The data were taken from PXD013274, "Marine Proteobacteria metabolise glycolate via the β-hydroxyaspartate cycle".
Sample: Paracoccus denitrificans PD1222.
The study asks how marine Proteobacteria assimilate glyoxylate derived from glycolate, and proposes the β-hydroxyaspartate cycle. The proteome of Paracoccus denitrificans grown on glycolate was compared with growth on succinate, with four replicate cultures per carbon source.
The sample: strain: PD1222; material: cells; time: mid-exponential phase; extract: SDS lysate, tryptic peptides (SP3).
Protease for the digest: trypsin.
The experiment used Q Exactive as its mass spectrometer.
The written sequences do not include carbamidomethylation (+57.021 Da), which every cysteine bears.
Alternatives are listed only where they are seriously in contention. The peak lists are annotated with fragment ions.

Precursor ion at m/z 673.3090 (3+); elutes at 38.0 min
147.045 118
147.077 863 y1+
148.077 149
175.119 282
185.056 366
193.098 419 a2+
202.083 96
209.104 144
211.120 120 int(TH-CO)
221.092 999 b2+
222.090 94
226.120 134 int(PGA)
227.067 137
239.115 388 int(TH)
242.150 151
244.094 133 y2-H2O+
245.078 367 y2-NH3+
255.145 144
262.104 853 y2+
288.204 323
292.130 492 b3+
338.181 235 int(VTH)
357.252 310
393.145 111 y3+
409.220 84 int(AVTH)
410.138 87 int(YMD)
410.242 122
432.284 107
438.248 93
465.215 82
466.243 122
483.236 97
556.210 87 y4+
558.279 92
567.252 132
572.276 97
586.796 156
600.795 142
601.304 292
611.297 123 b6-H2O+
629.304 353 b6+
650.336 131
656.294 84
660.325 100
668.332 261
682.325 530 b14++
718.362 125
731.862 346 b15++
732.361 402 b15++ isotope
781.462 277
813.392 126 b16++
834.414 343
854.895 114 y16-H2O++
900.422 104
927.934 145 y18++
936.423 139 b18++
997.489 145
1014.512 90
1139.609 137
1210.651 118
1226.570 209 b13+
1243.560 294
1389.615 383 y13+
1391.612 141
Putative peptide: YGAVTHPGAAAETHVYMDQ, very high
Modified residues: none | Monoisotopic mass: 2016.9000 Da | Explained intensity: 57% | Backbone bonds with an ion: 10 of 18 | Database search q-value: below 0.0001 | Source protein: Dihydroxy-acid dehydratase (ilvD, A1B3I2) | Location: 559-577 | Protein's organism: Paracoccus denitrificans | Stretches of unproven order: V4-H6, P7-T13